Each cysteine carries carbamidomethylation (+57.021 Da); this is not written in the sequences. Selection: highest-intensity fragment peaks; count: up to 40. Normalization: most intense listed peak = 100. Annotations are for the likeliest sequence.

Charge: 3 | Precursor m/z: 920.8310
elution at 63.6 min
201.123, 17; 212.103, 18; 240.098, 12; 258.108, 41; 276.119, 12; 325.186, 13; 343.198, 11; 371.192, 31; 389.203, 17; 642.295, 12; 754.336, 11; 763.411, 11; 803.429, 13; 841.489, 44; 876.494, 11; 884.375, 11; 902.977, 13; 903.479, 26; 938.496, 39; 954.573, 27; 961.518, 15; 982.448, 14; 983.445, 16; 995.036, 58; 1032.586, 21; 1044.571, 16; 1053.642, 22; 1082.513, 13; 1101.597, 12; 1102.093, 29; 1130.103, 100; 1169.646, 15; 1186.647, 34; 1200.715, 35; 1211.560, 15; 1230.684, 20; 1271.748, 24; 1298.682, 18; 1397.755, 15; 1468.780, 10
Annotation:
* 201.123 = internal-SL
* 258.108 = b3-H2O
* 276.119 = b3
* 371.192 = b4-H2O
* 389.203 = b4
* 763.411 = y6
* 803.429 = y14++
* 876.494 = y7
* 902.977 = y16++
* 903.479 = y16++ isotope
* 938.496 = y17++
* 995.036 = y18++
* 1032.586 = y9
* 1044.571 = y19++
* 1101.597 = y20++
* 1102.093 = y20++ isotope
* 1130.103 = y21++
* 1169.646 = y10
* 1186.647 = y22++
* 1298.682 = y11
* 1397.755 = y12
* 1468.780 = y13
Hits:
1) STSLLGNVLAAQHAVEHGVIEAIQFR	confident
Molecular formula: C122H198N36O37
Monoisotopic mass: 2759.4719 Da
Intensity explained: 63%
Backbone bonds with an ion: 16 of 25
From protein: Aminotransferase class IV (Putative D-alanine transaminase) (dat, Q0K8R2)
Precursor neutral mass: 2759.471 Da
Order not fixed by the main ion series: S1-S3, A11-Q12, G18-V19, E21-R26

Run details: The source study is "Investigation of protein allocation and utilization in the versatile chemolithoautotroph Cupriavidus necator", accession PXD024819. The sample material stems from Cupriavidus necator H16. Bead-beating lysis in urea/TEAB, DTT reduction, chloroacetamide alkylation, Lys-C and trypsin digestion, SPE cleanup; nanoLC C18 (50 cm) 90 min gradient on Q Exactive HF, data-dependent top-8 acquisition, label-free. The sample: strain: H16 (DSM 428); genome: GCA_000009285.2; material: whole cells; setting: chemostat steady state; medium: minimal medium, ammonium limitation (fructose carbon source); dilution rate: 0.20 per hour. The protease used was trypsin. MS/MS on Q Exactive HF, fragmentation by HCD.